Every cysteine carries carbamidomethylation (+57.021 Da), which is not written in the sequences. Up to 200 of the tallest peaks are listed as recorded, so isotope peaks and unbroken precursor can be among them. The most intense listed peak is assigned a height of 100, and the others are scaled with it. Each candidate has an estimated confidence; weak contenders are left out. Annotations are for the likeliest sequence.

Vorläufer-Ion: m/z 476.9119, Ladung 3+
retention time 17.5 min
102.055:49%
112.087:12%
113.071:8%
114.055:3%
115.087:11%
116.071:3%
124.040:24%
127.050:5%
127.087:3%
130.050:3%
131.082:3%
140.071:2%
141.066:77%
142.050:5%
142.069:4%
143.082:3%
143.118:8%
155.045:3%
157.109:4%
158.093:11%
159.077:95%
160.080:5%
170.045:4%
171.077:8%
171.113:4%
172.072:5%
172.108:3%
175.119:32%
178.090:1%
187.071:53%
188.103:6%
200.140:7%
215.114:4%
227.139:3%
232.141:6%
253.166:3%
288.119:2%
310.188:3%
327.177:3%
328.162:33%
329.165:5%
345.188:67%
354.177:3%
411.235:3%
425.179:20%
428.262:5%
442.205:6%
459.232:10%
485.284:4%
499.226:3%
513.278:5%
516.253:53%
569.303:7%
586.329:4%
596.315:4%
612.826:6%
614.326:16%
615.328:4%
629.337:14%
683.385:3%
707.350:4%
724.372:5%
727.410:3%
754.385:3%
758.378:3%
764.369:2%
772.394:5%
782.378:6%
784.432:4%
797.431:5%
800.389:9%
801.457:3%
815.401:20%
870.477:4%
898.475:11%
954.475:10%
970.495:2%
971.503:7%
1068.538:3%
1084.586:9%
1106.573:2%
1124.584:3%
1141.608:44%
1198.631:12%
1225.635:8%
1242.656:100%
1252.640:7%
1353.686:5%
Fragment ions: 175.119 = y1 +R, 232.141 = y2 +G, 345.188 = y3 +P[Oxidation], 459.232 = y4 +N, 516.253 = y5 +G, 629.337 = y6 +I, 758.378 = y7 +E, 815.401 = y8 +G, 971.503 = y9 +R, 1084.586 = y10 +L, 1141.608 = y11 +G, 1242.656 = y12 +T, 187.071 = b2 +GE, 288.119 = b3 +T, 614.326 = b6 +GLR, 800.389 = b8 +GE, 970.495 = b10 +IG, 157.109 = y1-H2O, 158.093 = y1-NH3, 215.114 = y2-NH3, 327.177 = y3-H2O, 328.162 = y3-NH3, 442.205 = y4-NH3, 499.226 = y5-NH3, 954.475 = y9-NH3, 1124.584 = y11-NH3, 1225.635 = y12-NH3, 612.826 = y12-H2O 2+, 1353.686 = y13-H2O, 596.315 = b6-H2O, 782.378 = b8-H2O, 159.077 = a2, 586.329 = a6, 772.394 = a8, 143.082 = int. P[Oxidation]G-CO, 143.118 = int. GL-CO, 171.077 = int. P[Oxidation]G, 171.113 = int. GL, 172.072 = int. GN, 428.262 = int. TGLR, 102.055 = Imm-E, 112.087 = Imm-R-NH3, 160.080 = a2 13C, 329.165 = y3-NH3 13C, 615.328 = b6 13C
Putative IDs:
  GETGLRGEIGNP[Oxidation]GR - 0.90
Theoretical neutral mass: 1427.7117 Da
Matched intensity: 72%
Order not shown by the fragments: G1-E2

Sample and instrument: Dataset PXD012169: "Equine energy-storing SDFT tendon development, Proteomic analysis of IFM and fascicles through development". Material from Equus caballus was analysed. Recorded for this sample: material: superficial digital flexor tendon fascicles; time: 0 days (not weight-bearing). Protein digestion was performed with trypsin. Mass spectrometer used: Q Exactive.